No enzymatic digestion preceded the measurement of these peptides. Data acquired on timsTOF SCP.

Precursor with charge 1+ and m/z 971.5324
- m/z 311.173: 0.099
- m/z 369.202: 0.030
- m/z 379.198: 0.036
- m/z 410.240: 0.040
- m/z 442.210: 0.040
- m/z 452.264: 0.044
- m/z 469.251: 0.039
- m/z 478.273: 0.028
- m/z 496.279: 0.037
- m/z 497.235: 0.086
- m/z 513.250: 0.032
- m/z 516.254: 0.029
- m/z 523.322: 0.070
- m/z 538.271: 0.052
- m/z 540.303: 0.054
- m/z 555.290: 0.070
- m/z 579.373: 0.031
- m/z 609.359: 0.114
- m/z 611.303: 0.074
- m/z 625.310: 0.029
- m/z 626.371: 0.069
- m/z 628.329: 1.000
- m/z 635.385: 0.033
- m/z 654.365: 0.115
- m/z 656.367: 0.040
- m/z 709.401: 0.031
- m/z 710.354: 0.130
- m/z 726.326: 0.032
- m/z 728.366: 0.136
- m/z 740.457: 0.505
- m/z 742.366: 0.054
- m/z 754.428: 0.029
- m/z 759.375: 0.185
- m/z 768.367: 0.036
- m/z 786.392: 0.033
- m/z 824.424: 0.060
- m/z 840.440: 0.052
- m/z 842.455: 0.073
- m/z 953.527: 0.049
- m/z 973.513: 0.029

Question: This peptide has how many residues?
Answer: Residues: 9.

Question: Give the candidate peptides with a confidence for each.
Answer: VLMPNVGEI
Confidence: firm, 99%

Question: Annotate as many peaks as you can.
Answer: 628.329: y(6); 759.375: y(7); 555.290: b(5); 654.365: b(6); 840.440: b(8); 611.303: y(6)-17; 742.366: y(7)-17; 538.271: b(5)-17; 626.371: a(6); 953.527: p-18; 311.173: internal PNV; 442.210: internal MPNV; 497.235: internal PNVGE

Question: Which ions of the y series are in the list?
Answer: y6 and y7.

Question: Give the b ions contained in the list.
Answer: b5, b6 and b8.